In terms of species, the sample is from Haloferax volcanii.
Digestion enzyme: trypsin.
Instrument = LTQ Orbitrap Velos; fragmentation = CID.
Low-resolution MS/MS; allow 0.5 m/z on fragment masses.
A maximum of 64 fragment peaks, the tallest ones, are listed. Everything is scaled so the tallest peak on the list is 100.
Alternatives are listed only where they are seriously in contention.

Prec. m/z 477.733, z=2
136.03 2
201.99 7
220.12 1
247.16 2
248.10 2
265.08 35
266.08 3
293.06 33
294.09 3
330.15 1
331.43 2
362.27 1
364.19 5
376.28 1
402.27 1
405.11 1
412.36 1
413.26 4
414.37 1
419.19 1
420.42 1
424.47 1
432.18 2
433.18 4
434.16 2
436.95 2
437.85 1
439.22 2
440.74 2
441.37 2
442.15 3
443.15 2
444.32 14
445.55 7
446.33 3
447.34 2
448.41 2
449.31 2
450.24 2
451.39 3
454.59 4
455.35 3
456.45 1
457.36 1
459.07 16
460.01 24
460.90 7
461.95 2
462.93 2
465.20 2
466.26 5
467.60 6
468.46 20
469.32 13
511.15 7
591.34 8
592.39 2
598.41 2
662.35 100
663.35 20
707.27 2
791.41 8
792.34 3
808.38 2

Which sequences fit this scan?
YEAM(+15.99)PVTK, probability 99%

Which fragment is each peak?
444.32 -> y4; 591.34 -> y5; 662.35 -> y6; 791.41 -> y7; 293.06 -> b2; 364.19 -> b3; 511.15 -> b4; 265.08 -> a2; 468.46 -> precursor-H2O++; 592.39 -> y5 13C; 663.35 -> y6 13C; 792.34 -> y7 13C